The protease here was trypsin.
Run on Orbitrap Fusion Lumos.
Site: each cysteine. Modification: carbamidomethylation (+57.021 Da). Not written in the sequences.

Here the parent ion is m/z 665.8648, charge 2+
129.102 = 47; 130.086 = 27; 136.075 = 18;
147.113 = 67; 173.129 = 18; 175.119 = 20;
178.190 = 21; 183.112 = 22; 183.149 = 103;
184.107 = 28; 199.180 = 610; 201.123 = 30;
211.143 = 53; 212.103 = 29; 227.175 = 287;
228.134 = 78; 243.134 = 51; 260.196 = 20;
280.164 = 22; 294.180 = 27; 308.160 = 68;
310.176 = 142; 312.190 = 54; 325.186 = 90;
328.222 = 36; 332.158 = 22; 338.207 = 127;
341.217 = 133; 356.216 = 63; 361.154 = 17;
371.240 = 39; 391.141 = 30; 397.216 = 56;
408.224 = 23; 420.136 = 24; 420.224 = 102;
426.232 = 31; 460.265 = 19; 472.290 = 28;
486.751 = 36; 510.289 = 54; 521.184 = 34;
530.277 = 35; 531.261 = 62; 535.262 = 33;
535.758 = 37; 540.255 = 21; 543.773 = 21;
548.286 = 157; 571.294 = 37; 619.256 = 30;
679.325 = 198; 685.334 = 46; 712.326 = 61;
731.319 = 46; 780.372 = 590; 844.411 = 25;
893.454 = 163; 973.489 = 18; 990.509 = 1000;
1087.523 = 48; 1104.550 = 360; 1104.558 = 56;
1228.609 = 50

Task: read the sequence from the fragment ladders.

The precursor, m/z 665.8648 with charge state 2+, has neutral mass 1329.715 Da.

y ions read from the C-terminal end; the starting point is water plus a proton (19.018):
y1 147.113: +128.095 = K
y2 260.196: +113.083 = L/I
y3 420.224: +160.028 = C(+57.02)
y4 548.286: +128.062 = Q
y5 679.325: +131.039 = M
y6 780.372: +101.047 = T
y7 893.454: +113.082 = L/I
y8 990.509: +97.055 = P
y9 1104.558: +114.049 = N
Delta (MH+ - last y): 226.16 = possibly L/I + L/I

b series | from N-terminus | start H+ (1.007):
b2 227.175: +226.168 = possibly L/I + L/I
b3 341.217: +114.042 = N

Sequence with mass gaps: [226.168]NPLTMQCLK. Leu and Ile weigh the same, so both are written L.

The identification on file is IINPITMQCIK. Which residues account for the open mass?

226.168: II, 226.168 by calculation
The whole peptide comes to 1329.715 Da, against 1329.715 measured.

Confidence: high
Explained peaks: 129.102 = y1-H2O, 130.086 = y1-NH3, 147.113 = y1, 183.149 = internal-PI-CO, 184.107 = internal-NP-CO, 199.180 = a2, 211.143 = internal-PI, 212.103 = internal-NP, 227.175 = b2, 228.134 = internal-IN, 260.196 = y2, 294.180 = internal-PIT-H2O, 312.190 = internal-PIT, 325.186 = internal-INP, 341.217 = b3, 361.154 = internal-TMQ, 420.136 = internal-MQC, 420.224 = y3, 426.232 = internal-NPIT, 486.751 = y8-H2O^2+, 521.184 = internal-TMQC, 530.277 = y4-H2O, 531.261 = y4-NH3, 543.773 = y9-H2O^2+, 548.286 = y4, 679.325 = y5, 731.319 = internal-PITMQC, 780.372 = y6, 893.454 = y7, 973.489 = y8-NH3, 990.509 = y8, 1087.523 = y9-NH3, 1104.558 = y9